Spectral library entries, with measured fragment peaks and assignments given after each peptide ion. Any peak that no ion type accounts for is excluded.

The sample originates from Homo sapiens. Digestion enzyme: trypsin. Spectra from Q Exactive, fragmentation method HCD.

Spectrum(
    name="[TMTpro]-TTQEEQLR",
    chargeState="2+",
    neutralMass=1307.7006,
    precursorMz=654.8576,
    peak_mz=[175.119, 545.305, 416.262, 764.410, 893.453, 158.092, 635.369, 101.071, 507.310, 271.176, 1021.512, 406.262, 903.453, 102.055, 288.203, 305.214, 387.151, 112.087, 802.409, 369.142],
    int=[100, 55, 44, 33, 31, 26, 23, 21, 19, 18, 17, 17, 16, 16, 13, 11, 11, 11, 10, 9],
    assignment=["y1", "y4", "y3", "b4", "b5", "y1-NH3", "b3", "imm(Q)", "b2", "y2-NH3", "b6", "b1", "y7", "imm(E)", "y2", "whole tag", "int QEE", "imm(R-NH3)", "y6", "int QEE-H2O"]
)
How sure: very strong

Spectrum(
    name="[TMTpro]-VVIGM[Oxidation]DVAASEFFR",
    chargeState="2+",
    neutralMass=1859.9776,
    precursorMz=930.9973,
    peak_mz=[404.283, 503.351, 120.081, 376.288, 175.119, 305.214, 616.436, 469.256, 286.140, 588.441, 475.356],
    int=[100, 61, 55, 50, 43, 40, 26, 21, 17, 14, 12],
    assignment=["b1", "b2", "imm(F)", "a1", "y1", "whole tag", "b3", "y3", "int DVA", "a3", "a2"]
)
How sure: very strong